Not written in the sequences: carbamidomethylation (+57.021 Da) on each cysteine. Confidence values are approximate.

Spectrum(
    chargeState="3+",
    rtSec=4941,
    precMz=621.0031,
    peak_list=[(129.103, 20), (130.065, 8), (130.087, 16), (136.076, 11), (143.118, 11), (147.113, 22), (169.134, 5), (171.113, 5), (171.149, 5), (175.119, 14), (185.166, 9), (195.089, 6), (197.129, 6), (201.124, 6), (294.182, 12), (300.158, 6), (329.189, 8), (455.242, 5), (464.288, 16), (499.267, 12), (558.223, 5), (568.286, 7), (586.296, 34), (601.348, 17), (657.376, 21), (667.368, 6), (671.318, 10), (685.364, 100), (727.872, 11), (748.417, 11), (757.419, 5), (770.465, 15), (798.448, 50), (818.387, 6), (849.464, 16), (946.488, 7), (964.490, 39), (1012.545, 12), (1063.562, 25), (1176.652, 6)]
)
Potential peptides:
* LRNDSVIVDTFHGLFK, almost certain, 99%
Modified residues: none; Calculated mass: 1859.9894 Da; Precursor error: -1.0 ppm; Intensity explained: 76%; Backbone bonds with an ion: 12 of 15; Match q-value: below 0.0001; Source protein: Ubiquitin carboxyl-terminal hydrolase 4 (USP4, Q13107); Residues: 441-456; Taxon: Homo sapiens; Neutral mass: 1859.987 Da
Ion assignments: 129.10: y(1)-H2O, 130.09: y(1)-NH3, 143.12: internal GL-CO, 147.11: y(1), 171.11: internal GL, 195.09: internal HG, 294.18: y(2), 455.24: internal FHGL, 464.29: y(4), 499.27: b(4), 568.29: b(5)-H2O, 586.30: b(5), 601.35: y(5), 685.36: b(6), 727.87: b(13)^2, 748.42: y(6), 798.45: b(7), 849.46: y(7), 946.49: y(8)-H2O, 964.49: y(8), 1012.55: b(9), 1063.56: y(9), 1176.65: y(10)

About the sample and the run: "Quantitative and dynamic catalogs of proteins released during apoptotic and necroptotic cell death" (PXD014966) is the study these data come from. The origin of the sample is Homo sapiens. Sample details: treatment: vehicle (DMSO); time: 7 h; method: label-free. The digest was prepared with trypsin. Fragmentation was done with HCD.